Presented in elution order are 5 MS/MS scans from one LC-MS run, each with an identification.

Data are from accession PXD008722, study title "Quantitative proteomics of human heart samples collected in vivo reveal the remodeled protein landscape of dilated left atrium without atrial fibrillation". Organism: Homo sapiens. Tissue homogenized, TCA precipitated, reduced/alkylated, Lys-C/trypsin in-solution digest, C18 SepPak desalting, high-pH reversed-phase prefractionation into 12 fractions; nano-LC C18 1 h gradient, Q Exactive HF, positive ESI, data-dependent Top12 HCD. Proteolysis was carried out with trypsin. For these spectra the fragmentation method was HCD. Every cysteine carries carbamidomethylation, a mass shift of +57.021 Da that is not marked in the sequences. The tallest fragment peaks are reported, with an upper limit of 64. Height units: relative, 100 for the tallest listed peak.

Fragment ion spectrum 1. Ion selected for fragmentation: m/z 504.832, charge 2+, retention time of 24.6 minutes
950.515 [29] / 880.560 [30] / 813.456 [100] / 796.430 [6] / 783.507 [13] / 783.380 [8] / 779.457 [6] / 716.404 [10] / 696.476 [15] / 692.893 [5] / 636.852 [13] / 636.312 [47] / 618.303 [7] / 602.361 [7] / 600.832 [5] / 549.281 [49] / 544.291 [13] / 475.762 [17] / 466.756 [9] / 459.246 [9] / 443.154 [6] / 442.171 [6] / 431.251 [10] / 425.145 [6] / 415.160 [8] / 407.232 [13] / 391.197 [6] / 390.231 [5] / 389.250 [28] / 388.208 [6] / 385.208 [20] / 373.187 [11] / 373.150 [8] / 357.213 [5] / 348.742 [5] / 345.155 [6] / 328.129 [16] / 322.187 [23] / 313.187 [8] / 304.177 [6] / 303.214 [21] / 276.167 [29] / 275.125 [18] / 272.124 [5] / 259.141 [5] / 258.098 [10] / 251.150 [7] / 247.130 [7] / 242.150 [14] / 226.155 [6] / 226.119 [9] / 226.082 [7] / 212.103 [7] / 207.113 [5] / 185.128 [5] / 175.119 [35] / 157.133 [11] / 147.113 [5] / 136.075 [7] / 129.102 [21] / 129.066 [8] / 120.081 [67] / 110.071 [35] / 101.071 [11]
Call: KPSPVLVLR
Confidence: 0.90
Modifications: none; Elemental formula: C47H85N13O11; Intensity explained: 12%; Order taken from the database: P4-L8
Assignments:
950.515 [29] ? / 880.560 [30] y8+ / 813.456 [100] ? / 796.430 [6] ? / 783.507 [13] y7+ / 783.380 [8] ? / 779.457 [6] ? / 716.404 [10] ? / 696.476 [15] y6+ / 692.893 [5] ? / 636.852 [13] ? / 636.312 [47] ? / 618.303 [7] ? / 602.361 [7] ? / 600.832 [5] ? / 549.281 [49] ? / 544.291 [13] ? / 475.762 [17] ? / 466.756 [9] ? / 459.246 [9] ? / 443.154 [6] ? / 442.171 [6] ? / 431.251 [10] ? / 425.145 [6] ? / 415.160 [8] ? / 407.232 [13] ? / 391.197 [6] ? / 390.231 [5] ? / 389.250 [28] ? / 388.208 [6] ? / 385.208 [20] ? / 373.187 [11] ? / 373.150 [8] ? / 357.213 [5] ? / 348.742 [5] y6++ / 345.155 [6] ? / 328.129 [16] ? / 322.187 [23] ? / 313.187 [8] b3+ / 304.177 [6] ? / 303.214 [21] ? / 276.167 [29] ? / 275.125 [18] ? / 272.124 [5] ? / 259.141 [5] ? / 258.098 [10] ? / 251.150 [7] ? / 247.130 [7] ? / 242.150 [14] ? / 226.155 [6] b2+ / 226.119 [9] ? / 226.082 [7] ? / 212.103 [7] ? / 207.113 [5] ? / 185.128 [5] ? / 175.119 [35] y1+ / 157.133 [11] ? / 147.113 [5] ? / 136.075 [7] ? / 129.102 [21] ? / 129.066 [8] ? / 120.081 [67] ? / 110.071 [35] ? / 101.071 [11] ?

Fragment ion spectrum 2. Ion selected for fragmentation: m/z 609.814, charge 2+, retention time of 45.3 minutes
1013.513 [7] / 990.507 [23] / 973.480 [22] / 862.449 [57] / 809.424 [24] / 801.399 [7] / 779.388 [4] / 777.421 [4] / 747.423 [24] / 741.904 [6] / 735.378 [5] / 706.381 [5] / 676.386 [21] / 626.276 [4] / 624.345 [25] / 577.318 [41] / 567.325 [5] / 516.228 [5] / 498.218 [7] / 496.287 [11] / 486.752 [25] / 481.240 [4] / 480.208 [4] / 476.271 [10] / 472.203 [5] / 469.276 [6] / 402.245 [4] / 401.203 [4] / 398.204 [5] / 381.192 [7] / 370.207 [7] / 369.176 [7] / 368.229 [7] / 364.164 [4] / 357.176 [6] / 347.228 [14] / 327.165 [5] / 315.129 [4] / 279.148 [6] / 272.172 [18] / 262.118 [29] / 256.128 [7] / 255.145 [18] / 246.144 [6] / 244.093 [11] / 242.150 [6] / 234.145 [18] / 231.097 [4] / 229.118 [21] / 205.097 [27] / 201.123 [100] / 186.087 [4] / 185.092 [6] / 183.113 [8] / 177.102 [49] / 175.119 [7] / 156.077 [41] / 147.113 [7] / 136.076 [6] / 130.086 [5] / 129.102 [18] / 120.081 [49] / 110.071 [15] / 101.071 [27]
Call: DLQDAVTELSK
Confidence: 0.99
Modifications: none; Elemental formula: C51H87N13O21; Intensity explained: 50%; Order taken from the database: D1-L2
Assignments:
1013.513 [7] ? / 990.507 [23] y9+ / 973.480 [22] y9-NH3+ / 862.449 [57] y8+ / 809.424 [24] ? / 801.399 [7] ? / 779.388 [4] ? / 777.421 [4] ? / 747.423 [24] y7+ / 741.904 [6] ? / 735.378 [5] ? / 706.381 [5] ? / 676.386 [21] y6+ / 626.276 [4] ? / 624.345 [25] ? / 577.318 [41] y5+ / 567.325 [5] ? / 516.228 [5] ? / 498.218 [7] ? / 496.287 [11] ? / 486.752 [25] y9-H2O++ / 481.240 [4] ? / 480.208 [4] ? / 476.271 [10] y4+ / 472.203 [5] b4+ / 469.276 [6] ? / 402.245 [4] ? / 401.203 [4] internal-AVTE / 398.204 [5] ? / 381.192 [7] ? / 370.207 [7] ? / 369.176 [7] ? / 368.229 [7] ? / 364.164 [4] ? / 357.176 [6] b3+ / 347.228 [14] y3+ / 327.165 [5] ? / 315.129 [4] internal-QDA / 279.148 [6] ? / 272.172 [18] ? / 262.118 [29] ? / 256.128 [7] ? / 255.145 [18] ? / 246.144 [6] ? / 244.093 [11] internal-QD / 242.150 [6] internal-LQ / 234.145 [18] y2+ / 231.097 [4] internal-TE / 229.118 [21] b2+ / 205.097 [27] ? / 201.123 [100] a2+ / 186.087 [4] ? / 185.092 [6] ? / 183.113 [8] ? / 177.102 [49] ? / 175.119 [7] ? / 156.077 [41] ? / 147.113 [7] y1+ / 136.076 [6] ? / 130.086 [5] y1-NH3+ / 129.102 [18] y1-H2O+ / 120.081 [49] ? / 110.071 [15] ? / 101.071 [27] Imm-Q

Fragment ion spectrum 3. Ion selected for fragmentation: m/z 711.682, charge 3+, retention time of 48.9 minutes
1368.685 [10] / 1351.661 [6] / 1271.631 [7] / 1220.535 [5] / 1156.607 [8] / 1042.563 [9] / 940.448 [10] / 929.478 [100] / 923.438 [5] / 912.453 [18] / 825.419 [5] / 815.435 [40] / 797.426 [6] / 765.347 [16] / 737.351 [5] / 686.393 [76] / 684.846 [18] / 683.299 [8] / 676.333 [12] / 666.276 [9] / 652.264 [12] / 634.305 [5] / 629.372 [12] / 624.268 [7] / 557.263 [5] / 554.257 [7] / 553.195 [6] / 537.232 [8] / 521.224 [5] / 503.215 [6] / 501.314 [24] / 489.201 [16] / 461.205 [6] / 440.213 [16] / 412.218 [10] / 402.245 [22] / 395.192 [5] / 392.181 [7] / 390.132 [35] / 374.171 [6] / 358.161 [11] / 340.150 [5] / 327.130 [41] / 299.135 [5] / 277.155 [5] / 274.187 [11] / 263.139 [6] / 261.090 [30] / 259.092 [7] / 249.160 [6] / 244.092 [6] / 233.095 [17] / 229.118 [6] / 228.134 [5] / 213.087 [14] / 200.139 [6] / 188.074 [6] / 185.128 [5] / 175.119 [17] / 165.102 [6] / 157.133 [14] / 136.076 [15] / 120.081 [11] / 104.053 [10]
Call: MEEVYLPDNINEGQVQVR
Confidence: 0.99
Modifications: none; Elemental formula: C91H145N25O32S; Intensity explained: 85%; Order taken from the database: M1-E2
Assignments:
1368.685 [10] y12+ / 1351.661 [6] y12-NH3+ / 1271.631 [7] y11+ / 1220.535 [5] ? / 1156.607 [8] y10+ / 1042.563 [9] y9+ / 940.448 [10] ? / 929.478 [100] y8+ / 923.438 [5] ? / 912.453 [18] y8-NH3+ / 825.419 [5] ? / 815.435 [40] y7+ / 797.426 [6] y7-H2O+ / 765.347 [16] b6+ / 737.351 [5] a6+ / 686.393 [76] y6+ / 684.846 [18] y12++ / 683.299 [8] internal-PDNINE / 676.333 [12] y12-NH3++ / 666.276 [9] ? / 652.264 [12] b5+ / 634.305 [5] ? / 629.372 [12] y5+ / 624.268 [7] a5+ / 557.263 [5] ? / 554.257 [7] internal-PDNIN / 553.195 [6] ? / 537.232 [8] ? / 521.224 [5] internal-EEVY / 503.215 [6] ? / 501.314 [24] y4+ / 489.201 [16] b4+ / 461.205 [6] a4+ / 440.213 [16] internal-LPDN / 412.218 [10] ? / 402.245 [22] y3+ / 395.192 [5] ? / 392.181 [7] internal-EVY / 390.132 [35] b3+ / 374.171 [6] internal-EVY-H2O / 358.161 [11] internal-EEV / 340.150 [5] internal-EEV-H2O / 327.130 [41] internal-PDN / 299.135 [5] ? / 277.155 [5] internal-YL / 274.187 [11] y2+ / 263.139 [6] internal-VY / 261.090 [30] b2+ / 259.092 [7] internal-EE / 249.160 [6] internal-YL-CO / 244.092 [6] internal-NE / 233.095 [17] a2+ / 229.118 [6] internal-EV / 228.134 [5] internal-NI / 213.087 [14] internal-PD / 200.139 [6] internal-NI-CO / 188.074 [6] ? / 185.128 [5] ? / 175.119 [17] y1+ / 165.102 [6] ? / 157.133 [14] ? / 136.076 [15] Imm-Y / 120.081 [11] ? / 104.053 [10] Imm-M

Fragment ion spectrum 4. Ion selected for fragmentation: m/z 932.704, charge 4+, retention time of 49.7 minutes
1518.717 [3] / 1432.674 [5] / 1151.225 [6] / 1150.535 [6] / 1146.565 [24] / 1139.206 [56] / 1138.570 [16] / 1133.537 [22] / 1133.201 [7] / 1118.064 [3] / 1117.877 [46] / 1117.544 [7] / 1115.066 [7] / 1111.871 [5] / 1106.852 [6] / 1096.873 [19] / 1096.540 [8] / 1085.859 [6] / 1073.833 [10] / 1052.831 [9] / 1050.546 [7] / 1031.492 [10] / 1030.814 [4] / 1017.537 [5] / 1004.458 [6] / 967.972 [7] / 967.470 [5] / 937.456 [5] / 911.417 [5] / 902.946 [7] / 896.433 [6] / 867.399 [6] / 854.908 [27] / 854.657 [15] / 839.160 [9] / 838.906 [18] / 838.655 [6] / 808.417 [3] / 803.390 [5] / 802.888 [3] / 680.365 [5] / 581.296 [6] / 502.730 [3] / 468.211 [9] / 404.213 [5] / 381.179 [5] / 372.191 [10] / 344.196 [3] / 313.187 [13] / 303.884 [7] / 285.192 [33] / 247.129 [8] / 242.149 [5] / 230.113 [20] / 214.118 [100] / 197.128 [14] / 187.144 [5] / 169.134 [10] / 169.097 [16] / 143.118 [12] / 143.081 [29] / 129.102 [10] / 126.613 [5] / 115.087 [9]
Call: AAAVPVEFQEHHLSEVQNM(+15.99)ASEEKLEQVLSSM(+15.99)K
Confidence: 0.90
Modifications: oxidation on M19 and oxidation on M32; Elemental formula: C159H255N43O56S2; Intensity explained: 41%; Order taken from the database: F8-K24, S31-K33
Assignments:
1518.717 [3] ? / 1432.674 [5] ? / 1151.225 [6] ? / 1150.535 [6] ? / 1146.565 [24] ? / 1139.206 [56] y29+++ / 1138.570 [16] ? / 1133.537 [22] ? / 1133.201 [7] ? / 1118.064 [3] ? / 1117.877 [46] ? / 1117.544 [7] ? / 1115.066 [7] ? / 1111.871 [5] ? / 1106.852 [6] y28+++ / 1096.873 [19] ? / 1096.540 [8] ? / 1085.859 [6] ? / 1073.833 [10] y27+++ / 1052.831 [9] ? / 1050.546 [7] y9+ / 1031.492 [10] ? / 1030.814 [4] y26+++ / 1017.537 [5] ? / 1004.458 [6] ? / 967.972 [7] ? / 967.470 [5] ? / 937.456 [5] y8+ / 911.417 [5] ? / 902.946 [7] ? / 896.433 [6] ? / 867.399 [6] ? / 854.908 [27] ? / 854.657 [15] ? / 839.160 [9] ? / 838.906 [18] ? / 838.655 [6] ? / 808.417 [3] y7+ / 803.390 [5] ? / 802.888 [3] ? / 680.365 [5] y6+ / 581.296 [6] y5+ / 502.730 [3] ? / 468.211 [9] y4+ / 404.213 [5] y4-CH4SO+ / 381.179 [5] y3+ / 372.191 [10] ? / 344.196 [3] ? / 313.187 [13] b4+ / 303.884 [7] ? / 285.192 [33] a4+ / 247.129 [8] ? / 242.149 [5] internal-AAV / 230.113 [20] ? / 214.118 [100] b3+ / 197.128 [14] ? / 187.144 [5] ? / 169.134 [10] ? / 169.097 [16] ? / 143.118 [12] ? / 143.081 [29] b2+ / 129.102 [10] y1-H2O+ / 126.613 [5] ? / 115.087 [9] a2+

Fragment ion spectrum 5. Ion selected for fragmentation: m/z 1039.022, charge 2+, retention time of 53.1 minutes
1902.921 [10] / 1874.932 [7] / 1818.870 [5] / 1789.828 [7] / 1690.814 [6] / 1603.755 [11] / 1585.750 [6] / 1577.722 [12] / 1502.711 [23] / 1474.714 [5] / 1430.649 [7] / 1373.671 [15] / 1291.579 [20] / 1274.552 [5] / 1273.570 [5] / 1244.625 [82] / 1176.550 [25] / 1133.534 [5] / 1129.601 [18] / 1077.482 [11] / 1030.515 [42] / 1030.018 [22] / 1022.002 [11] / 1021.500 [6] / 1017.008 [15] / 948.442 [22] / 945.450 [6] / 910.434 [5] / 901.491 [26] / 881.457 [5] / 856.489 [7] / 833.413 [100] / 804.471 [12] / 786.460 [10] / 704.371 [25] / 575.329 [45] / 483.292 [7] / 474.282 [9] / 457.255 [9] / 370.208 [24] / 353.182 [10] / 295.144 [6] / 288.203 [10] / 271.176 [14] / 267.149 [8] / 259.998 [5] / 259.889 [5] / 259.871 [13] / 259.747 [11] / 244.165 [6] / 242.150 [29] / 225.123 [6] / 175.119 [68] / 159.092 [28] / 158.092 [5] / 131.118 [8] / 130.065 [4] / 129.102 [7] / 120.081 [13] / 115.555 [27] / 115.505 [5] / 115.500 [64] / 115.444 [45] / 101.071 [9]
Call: LQQLFRDVEDEETWIR
Confidence: 0.99
Modifications: none; Elemental formula: C92H141N25O30; Intensity explained: 74%; Order taken from the database: L1-Q2, F5-R6
Assignments:
1902.921 [10] b15+ / 1874.932 [7] a15+ / 1818.870 [5] y14-NH3+ / 1789.828 [7] b14+ / 1690.814 [6] y13-NH3+ / 1603.755 [11] b13+ / 1585.750 [6] b13-H2O+ / 1577.722 [12] y12-NH3+ / 1502.711 [23] b12+ / 1474.714 [5] a12+ / 1430.649 [7] y11-NH3+ / 1373.671 [15] b11+ / 1291.579 [20] y10+ / 1274.552 [5] y10-NH3+ / 1273.570 [5] y10-H2O+ / 1244.625 [82] b10+ / 1176.550 [25] y9+ / 1133.534 [5] ? / 1129.601 [18] b9+ / 1077.482 [11] y8+ / 1030.515 [42] precursor-NH3++ / 1030.018 [22] precursor-H2O++ / 1022.002 [11] ? / 1021.500 [6] ? / 1017.008 [15] ? / 948.442 [22] y7+ / 945.450 [6] ? / 910.434 [5] ? / 901.491 [26] b7+ / 881.457 [5] ? / 856.489 [7] ? / 833.413 [100] y6+ / 804.471 [12] ? / 786.460 [10] b6+ / 704.371 [25] y5+ / 575.329 [45] y4+ / 483.292 [7] b4+ / 474.282 [9] y3+ / 457.255 [9] y3-NH3+ / 370.208 [24] b3+ / 353.182 [10] b3-NH3+ / 295.144 [6] ? / 288.203 [10] y2+ / 271.176 [14] y2-NH3+ / 267.149 [8] ? / 259.998 [5] ? / 259.889 [5] ? / 259.871 [13] ? / 259.747 [11] ? / 244.165 [6] ? / 242.150 [29] b2+ / 225.123 [6] b2-NH3+ / 175.119 [68] y1+ / 159.092 [28] Imm-W / 158.092 [5] y1-NH3+ / 131.118 [8] ? / 130.065 [4] ? / 129.102 [7] ? / 120.081 [13] Imm-F / 115.555 [27] ? / 115.505 [5] ? / 115.500 [64] ? / 115.444 [45] ? / 101.071 [9] Imm-Q